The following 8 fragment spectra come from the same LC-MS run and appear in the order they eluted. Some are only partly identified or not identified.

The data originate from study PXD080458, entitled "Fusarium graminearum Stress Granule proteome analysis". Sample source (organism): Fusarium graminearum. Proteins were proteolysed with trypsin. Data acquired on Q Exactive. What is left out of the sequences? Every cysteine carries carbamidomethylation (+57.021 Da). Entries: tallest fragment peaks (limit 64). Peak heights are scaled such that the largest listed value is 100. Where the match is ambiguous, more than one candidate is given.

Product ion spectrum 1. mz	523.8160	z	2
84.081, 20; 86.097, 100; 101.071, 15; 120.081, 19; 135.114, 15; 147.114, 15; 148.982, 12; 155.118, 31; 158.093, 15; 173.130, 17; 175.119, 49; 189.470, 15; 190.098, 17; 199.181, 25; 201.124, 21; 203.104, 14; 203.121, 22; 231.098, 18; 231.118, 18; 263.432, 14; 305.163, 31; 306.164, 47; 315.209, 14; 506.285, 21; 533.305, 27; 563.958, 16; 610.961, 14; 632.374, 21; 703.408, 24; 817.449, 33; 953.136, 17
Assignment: no peptide assigned

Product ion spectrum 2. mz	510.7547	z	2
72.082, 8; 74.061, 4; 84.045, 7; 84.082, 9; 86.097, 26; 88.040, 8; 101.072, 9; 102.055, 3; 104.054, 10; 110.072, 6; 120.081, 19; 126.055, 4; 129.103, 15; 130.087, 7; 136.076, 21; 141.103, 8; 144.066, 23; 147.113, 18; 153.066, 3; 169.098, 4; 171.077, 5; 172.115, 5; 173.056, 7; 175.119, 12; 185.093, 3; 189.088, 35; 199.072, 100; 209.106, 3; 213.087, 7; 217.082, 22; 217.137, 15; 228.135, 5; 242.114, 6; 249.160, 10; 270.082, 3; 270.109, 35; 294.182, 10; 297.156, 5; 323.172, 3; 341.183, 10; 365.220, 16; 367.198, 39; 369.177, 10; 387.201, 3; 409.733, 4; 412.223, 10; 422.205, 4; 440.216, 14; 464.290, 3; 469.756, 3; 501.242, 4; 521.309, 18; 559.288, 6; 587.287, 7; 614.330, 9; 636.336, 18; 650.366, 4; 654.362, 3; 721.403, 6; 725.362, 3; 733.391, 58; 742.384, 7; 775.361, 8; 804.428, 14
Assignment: unassigned

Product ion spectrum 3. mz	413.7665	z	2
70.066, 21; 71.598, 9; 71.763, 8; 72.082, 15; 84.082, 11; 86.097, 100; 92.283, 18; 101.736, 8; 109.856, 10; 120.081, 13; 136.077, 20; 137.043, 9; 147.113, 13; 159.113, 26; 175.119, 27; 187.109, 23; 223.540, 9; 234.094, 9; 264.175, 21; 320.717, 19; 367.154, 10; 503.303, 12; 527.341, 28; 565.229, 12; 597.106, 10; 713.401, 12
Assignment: no confident match

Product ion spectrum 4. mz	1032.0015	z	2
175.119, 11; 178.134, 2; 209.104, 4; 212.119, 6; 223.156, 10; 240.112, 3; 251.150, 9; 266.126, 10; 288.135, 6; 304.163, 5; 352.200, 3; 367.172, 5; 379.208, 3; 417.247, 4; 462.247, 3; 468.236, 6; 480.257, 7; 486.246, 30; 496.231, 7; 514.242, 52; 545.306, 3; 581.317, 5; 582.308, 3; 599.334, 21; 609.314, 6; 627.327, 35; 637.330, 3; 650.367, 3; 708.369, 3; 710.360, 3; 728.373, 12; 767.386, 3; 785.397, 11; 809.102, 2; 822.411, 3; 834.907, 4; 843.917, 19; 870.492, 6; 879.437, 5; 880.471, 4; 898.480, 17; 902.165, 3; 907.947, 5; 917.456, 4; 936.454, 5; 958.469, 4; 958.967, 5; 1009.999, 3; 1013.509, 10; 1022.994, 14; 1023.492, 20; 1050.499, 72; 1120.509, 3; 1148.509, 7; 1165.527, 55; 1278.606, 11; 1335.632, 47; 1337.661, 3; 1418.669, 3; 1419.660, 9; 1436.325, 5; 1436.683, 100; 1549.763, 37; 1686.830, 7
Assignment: unassigned

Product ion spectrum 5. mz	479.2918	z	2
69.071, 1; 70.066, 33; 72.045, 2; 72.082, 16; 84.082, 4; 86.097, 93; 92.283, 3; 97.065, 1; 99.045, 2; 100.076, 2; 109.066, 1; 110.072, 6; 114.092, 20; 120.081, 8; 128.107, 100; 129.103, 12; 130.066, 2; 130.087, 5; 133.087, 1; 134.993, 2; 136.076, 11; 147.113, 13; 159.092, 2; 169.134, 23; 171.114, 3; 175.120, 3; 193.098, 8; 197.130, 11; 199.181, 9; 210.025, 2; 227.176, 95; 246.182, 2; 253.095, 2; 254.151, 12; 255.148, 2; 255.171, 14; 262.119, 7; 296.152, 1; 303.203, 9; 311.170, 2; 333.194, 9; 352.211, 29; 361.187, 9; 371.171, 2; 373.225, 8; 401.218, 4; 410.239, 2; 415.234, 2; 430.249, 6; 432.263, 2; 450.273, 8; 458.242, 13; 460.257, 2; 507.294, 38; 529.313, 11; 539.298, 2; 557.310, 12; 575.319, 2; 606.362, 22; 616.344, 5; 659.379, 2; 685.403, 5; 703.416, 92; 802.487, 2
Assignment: none found

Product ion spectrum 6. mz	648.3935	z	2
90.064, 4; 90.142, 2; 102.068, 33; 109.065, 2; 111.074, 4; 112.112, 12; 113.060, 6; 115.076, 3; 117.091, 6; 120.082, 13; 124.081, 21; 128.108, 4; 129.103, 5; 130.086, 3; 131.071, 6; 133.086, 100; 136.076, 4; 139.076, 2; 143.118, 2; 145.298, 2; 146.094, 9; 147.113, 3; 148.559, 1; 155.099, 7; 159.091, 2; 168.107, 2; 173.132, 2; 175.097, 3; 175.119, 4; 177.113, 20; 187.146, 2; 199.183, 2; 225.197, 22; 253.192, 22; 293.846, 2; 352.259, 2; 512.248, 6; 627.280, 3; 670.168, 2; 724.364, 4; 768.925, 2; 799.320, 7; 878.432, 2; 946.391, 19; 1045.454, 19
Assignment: no peptide assigned

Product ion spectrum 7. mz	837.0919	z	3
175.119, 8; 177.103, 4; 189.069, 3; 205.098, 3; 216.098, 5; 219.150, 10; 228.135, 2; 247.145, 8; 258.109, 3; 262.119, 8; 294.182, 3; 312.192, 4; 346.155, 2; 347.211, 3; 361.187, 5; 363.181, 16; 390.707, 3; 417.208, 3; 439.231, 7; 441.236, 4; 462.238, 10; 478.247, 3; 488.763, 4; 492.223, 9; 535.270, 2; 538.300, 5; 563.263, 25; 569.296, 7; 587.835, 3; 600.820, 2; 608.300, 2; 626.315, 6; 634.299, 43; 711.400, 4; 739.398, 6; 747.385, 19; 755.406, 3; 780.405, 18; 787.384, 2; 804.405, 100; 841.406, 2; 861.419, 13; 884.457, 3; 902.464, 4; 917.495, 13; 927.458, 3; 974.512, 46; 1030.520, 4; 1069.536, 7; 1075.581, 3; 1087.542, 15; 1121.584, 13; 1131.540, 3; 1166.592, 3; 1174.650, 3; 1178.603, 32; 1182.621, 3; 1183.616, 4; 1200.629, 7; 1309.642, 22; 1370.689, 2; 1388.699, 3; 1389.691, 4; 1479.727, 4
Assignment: not identified

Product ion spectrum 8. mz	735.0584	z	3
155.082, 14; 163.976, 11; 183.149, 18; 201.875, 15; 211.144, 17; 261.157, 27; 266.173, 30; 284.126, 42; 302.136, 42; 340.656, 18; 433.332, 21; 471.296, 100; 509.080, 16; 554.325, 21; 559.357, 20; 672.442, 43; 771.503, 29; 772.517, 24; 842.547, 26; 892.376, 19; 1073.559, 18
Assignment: unassigned